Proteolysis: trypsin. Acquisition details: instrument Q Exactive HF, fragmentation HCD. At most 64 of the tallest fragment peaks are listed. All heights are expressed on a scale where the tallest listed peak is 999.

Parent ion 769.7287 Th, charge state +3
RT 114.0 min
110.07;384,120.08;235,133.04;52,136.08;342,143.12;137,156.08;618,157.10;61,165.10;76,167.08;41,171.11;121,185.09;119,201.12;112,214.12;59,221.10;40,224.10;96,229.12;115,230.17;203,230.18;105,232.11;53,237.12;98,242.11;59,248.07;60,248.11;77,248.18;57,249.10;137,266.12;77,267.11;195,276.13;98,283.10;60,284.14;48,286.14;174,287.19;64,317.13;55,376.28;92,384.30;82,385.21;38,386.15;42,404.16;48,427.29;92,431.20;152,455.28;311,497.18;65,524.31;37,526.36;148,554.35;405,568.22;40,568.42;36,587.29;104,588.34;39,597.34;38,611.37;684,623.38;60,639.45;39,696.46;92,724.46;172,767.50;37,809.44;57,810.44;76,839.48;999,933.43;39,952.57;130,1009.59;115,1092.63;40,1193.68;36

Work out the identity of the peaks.
156.08  y1
284.14  y2
431.20  y3
587.29  y5
933.43  y8
287.19  b1
455.28  b3
554.35  b4
611.37  b5
724.46  b6
839.48  b7
952.57  b8
1009.59  b9
266.12  y2-H2O
267.11  y2-NH3
1092.63  b10-H2O
1193.68  b11-H2O
427.29  a3
526.36  a4
696.46  a6
143.12  internal-AV-CO
157.10  internal-VG
171.11  internal-AV
201.12  internal-ID-CO
229.12  internal-ID
248.07  internal-SC(cam)
276.13  internal-FQ
286.14  internal-GID
317.13  internal-C(cam)VG
385.21  internal-VGID
404.16  internal-SC(cam)VG
110.07  H immonium
120.08  F immonium
133.04  C(cam) immonium
136.08  Y immonium
230.17  cleaved tag

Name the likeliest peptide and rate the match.
(tmt)-GPAVGIDLGTTYSC(cam)VGVFQH, probability 99%

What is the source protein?
Heat shock cognate 71 kDa protein (HSPA8, P11142), residues 4 to 23.

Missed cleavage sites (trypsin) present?
There are none.

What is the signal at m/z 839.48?
That's b7 at m/z 839.48, in other words the first 7 residues (GPAVGID), charge 1+.

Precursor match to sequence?
The calculated m/z comes out at 769.7262, for an error of +3.2 ppm.